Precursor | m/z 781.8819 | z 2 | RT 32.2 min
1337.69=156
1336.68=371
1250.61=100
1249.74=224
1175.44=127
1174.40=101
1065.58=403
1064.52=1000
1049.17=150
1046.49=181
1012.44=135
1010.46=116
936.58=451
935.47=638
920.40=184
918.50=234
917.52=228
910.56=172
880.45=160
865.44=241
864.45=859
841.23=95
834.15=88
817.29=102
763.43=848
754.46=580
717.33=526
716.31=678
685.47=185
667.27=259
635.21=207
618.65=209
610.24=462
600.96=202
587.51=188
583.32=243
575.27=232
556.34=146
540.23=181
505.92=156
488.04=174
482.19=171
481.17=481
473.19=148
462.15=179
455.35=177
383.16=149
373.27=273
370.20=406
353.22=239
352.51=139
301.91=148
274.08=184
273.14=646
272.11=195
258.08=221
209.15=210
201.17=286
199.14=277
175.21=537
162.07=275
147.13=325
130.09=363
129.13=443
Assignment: EPSGQEATSTSDLLK (confidence 0.99)
Elemental formula: C64H107N17O28
Theoretical neutral mass: 1561.7471 Da
Mass error: +1.3 ppm
Matched intensity: 48%
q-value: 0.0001
Observed mass: 1561.749 Da
Residues the ladder does not order: E1-P2, G4-Q5, S9-T10, S11-D12
What each peak is:
y1-H2O	129.13
y1	147.13
a2	199.14
b2-H2O	209.15
b4-H2O	353.22
y3	373.27
b5-H2O	481.17
y5	575.27
b6-H2O	610.24
y7	763.43
y8	864.45
y8 iso1	865.44
y9-H2O	917.52
y9-NH3	918.50
y9	935.47
y9 iso1	936.58
y10-H2O	1046.49
y10	1064.52
y10 iso1	1065.58
y12	1249.74
y12 iso1	1250.61
y13	1336.68
y13 iso1	1337.69

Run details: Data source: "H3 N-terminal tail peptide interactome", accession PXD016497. Sample species: Xenopus laevis. Sample details: material: egg extract; extract: biotinylated H3.3 N-terminal tail peptide pull-down, streptavidin beads. Enzyme used for proteolysis: trypsin. Fragmentation by HCD; spectra measured on Orbitrap Fusion. The fragment scans are low resolution (about ±0.5 m/z).